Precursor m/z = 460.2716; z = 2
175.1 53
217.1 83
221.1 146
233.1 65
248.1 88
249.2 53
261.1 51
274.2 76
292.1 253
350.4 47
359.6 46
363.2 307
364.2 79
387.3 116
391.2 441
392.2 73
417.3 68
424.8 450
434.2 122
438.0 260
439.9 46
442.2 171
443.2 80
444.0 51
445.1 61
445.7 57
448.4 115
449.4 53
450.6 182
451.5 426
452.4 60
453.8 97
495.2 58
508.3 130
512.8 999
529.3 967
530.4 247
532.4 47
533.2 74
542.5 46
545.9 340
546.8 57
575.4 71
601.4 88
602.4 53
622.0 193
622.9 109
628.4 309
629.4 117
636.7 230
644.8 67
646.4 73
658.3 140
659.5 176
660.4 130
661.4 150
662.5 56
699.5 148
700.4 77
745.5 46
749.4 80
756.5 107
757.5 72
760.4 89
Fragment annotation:
175.1 y1
387.3 y3
529.3 y5
628.4 y6
699.5 y7
756.5 y8
221.1 b2
292.1 b3
391.2 b4
533.2 b6
646.4 b7
745.5 b8
434.2 a5
451.5 precursor-H2O 2+
392.2 b4 iso1
530.4 y5 iso1
629.4 y6 iso1
700.4 y7 iso1
Peptide call: YGAVAALVR
Match probability: 99%
Molecular formula: C42H70N12O11; Calculated monoisotopic mass: 918.5287 Da; Share of listed intensity explained: 39%; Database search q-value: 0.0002; Neutral mass: 918.529 Da; Order not fixed by the main ion series: none

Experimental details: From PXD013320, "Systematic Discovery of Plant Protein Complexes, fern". The sample comes from Ceratopteris richardii. The sample: run type: fraction series; material: frond extract; extract: native extract, size exclusion chromatography. Digestion enzyme: trypsin. Run on Orbitrap Fusion. The fragment scans are low resolution (about ±0.5 m/z).